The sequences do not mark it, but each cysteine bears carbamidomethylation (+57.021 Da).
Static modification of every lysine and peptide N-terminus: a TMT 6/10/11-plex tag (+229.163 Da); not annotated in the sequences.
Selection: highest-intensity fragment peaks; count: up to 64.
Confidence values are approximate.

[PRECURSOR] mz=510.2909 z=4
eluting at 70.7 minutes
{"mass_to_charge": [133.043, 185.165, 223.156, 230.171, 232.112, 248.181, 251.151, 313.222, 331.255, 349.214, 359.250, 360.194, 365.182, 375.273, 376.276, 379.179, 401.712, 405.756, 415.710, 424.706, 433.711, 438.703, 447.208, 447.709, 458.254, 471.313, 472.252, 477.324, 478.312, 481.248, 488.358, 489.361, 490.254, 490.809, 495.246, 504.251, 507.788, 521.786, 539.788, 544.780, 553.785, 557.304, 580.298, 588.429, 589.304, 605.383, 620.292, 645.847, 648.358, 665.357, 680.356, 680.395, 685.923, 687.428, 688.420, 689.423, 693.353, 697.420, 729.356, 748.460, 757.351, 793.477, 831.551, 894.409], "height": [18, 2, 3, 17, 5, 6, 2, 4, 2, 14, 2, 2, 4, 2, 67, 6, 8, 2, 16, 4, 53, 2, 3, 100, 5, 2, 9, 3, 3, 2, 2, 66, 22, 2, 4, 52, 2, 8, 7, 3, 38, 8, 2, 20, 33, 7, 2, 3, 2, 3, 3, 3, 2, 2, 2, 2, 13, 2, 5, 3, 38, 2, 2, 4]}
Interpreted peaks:
376.276	y1 +K
489.361	y2 +L
588.429	y3 +V
748.460	y4 +C
620.292	b4
757.351	b5 +H
379.179	b5 2+
894.409	b6 +H
447.709	b6 2+
504.251	b7 2+ +I
553.785	b8 2+ +V
589.304	b9 2+ +A
645.847	b10 2+ +L
359.250	y1-NH3
693.353	b5-CH4SO
438.703	b6-H2O 2+
495.246	b7-H2O 2+
544.780	b8-H2O 2+
580.298	b9-H2O 2+
729.356	a5
223.156	int. HI-CO
251.151	int. HI
133.043	imm C(cam)
230.171	tag ion
Rank 1: EM[Oxidation]GGHHIVALCVLK
Match probability: 0.99
Alternative assignments: nothing close
Modifications: oxidation on M2; Calculated monoisotopic mass: 2037.1269 Da; Precursor error: +3.7 ppm; Matched intensity: 68%; Backbone bonds with an ion: 10 of 13; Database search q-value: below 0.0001; Species: Mus musculus

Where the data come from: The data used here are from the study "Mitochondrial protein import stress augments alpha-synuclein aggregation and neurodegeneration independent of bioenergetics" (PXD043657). Sample organism: Mus musculus. Conditions of this sample: material: spinal cord, Triton X-100 insoluble fraction; extract: 0.5% Triton X-100 insoluble fraction. Cleaved with trypsin. The peptides were measured on Orbitrap Fusion Lumos.